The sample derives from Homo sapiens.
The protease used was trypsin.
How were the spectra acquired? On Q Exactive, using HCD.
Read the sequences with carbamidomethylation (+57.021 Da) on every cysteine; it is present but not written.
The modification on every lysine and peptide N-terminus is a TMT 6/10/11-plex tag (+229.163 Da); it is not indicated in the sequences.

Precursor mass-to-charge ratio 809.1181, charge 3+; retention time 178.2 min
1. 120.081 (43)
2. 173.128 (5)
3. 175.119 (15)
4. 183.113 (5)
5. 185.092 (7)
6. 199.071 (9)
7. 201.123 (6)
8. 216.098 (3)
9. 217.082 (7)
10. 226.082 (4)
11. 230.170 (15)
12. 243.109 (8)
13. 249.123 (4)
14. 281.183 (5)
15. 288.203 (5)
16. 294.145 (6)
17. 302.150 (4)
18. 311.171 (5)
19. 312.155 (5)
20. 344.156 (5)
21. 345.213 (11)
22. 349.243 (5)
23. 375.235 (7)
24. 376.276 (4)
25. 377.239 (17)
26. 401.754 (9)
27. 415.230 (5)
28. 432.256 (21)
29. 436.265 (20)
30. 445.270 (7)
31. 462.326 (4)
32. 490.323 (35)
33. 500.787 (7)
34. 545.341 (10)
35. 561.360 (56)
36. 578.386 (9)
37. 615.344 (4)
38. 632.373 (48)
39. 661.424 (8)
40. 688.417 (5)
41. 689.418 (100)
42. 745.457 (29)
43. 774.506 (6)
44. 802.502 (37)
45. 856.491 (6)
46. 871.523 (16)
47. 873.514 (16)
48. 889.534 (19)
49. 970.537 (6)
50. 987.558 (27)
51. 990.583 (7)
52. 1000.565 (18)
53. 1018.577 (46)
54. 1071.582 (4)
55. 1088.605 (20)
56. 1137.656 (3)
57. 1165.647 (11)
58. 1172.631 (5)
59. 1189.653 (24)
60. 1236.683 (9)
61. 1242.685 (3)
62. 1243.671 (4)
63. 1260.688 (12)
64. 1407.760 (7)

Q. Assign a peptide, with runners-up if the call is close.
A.
1) FLAQLSEFATTNQISLGSLR | 0.99

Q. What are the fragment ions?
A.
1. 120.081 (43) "imm F"
2. 173.128 (5) "int(LS-28)"
3. 175.119 (15) "y1"
4. 183.113 (5) "int(LS-18)"
5. 185.092 (7) "unknown"
6. 199.071 (9) "int(SE-18)"
7. 201.123 (6) "int(LS)"
8. 216.098 (3) "int(TN)"
9. 217.082 (7) "int(SE)"
10. 226.082 (4) "unknown"
11. 230.170 (15) "intact tag"
12. 243.109 (8) "int(NQ)"
13. 249.123 (4) "unknown"
14. 281.183 (5) "unknown"
15. 288.203 (5) "y2"
16. 294.145 (6) "unknown"
17. 302.150 (4) "unknown"
18. 311.171 (5) "unknown"
19. 312.155 (5) "unknown"
20. 344.156 (5) "int(TNQ)"
21. 345.213 (11) "unknown"
22. 349.243 (5) "a1"
23. 375.235 (7) "y3"
24. 376.276 (4) "unknown"
25. 377.239 (17) "b1"
26. 401.754 (9) "unknown"
27. 415.230 (5) "y4-17"
28. 432.256 (21) "y4"
29. 436.265 (20) "unknown"
30. 445.270 (7) "unknown"
31. 462.326 (4) "a2"
32. 490.323 (35) "b2"
33. 500.787 (7) "unknown"
34. 545.341 (10) "y5"
35. 561.360 (56) "b3"
36. 578.386 (9) "unknown"
37. 615.344 (4) "y6-17"
38. 632.373 (48) "y6"
39. 661.424 (8) "a4"
40. 688.417 (5) "unknown"
41. 689.418 (100) "b4"
42. 745.457 (29) "y7"
43. 774.506 (6) "a5"
44. 802.502 (37) "b5"
45. 856.491 (6) "y8-17"
46. 871.523 (16) "b6-18"
47. 873.514 (16) "y8"
48. 889.534 (19) "b6"
49. 970.537 (6) "y9-17"
50. 987.558 (27) "y9"
51. 990.583 (7) "a7"
52. 1000.565 (18) "b7-18"
53. 1018.577 (46) "b7"
54. 1071.582 (4) "y10-17"
55. 1088.605 (20) "y10"
56. 1137.656 (3) "a8"
57. 1165.647 (11) "b8"
58. 1172.631 (5) "y11-17"
59. 1189.653 (24) "y11"
60. 1236.683 (9) "b9"
61. 1242.685 (3) "y12-18"
62. 1243.671 (4) "y12-17"
63. 1260.688 (12) "y12"
64. 1407.760 (7) "y13"